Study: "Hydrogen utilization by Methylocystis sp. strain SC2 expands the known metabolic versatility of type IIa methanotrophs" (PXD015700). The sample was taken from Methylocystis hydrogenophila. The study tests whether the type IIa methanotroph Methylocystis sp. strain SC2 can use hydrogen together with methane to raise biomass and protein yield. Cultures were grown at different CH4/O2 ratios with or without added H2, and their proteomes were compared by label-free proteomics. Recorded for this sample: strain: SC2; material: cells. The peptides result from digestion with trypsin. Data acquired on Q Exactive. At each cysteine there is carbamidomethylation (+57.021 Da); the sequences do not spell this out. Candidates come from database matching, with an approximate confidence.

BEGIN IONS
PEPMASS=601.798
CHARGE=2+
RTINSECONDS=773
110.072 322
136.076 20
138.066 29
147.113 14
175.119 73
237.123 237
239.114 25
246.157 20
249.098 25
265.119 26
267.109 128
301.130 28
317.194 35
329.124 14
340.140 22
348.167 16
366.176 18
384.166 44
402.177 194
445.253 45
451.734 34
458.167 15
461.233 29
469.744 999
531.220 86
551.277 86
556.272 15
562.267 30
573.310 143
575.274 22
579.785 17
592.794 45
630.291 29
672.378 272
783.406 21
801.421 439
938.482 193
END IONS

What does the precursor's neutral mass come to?
1201.581 Da; that is (m/z − 1.00728) times 2.

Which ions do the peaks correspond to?
y1 (175.119), y2 (246.157), y3 (317.194), y4 (445.253), y5 (573.310), y6 (672.378), y7 (801.421), y8 (938.482), y8++ (469.744), y9++ (551.277), b2 (265.119), b3 (402.177), b4 (531.220), b5 (630.291), y7-H2O (783.406), y8-NH3++ (461.233), b3-H2O (384.166), a2 (237.123), parent-H2O++ (592.794), int(HE-CO) (239.114), int(HE-H2O) (249.098), int(HE) (267.109), int(YH) (301.130), int(HEV-H2O) (348.167), int(HEV) (366.176), H immonium (110.072), Y immonium (136.076)

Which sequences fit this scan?
1. TYHEVQQAAR	0.99

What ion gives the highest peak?
m/z 469.744 is due to y8++, that is, the last 8 residues (HEVQQAAR), charge 2+.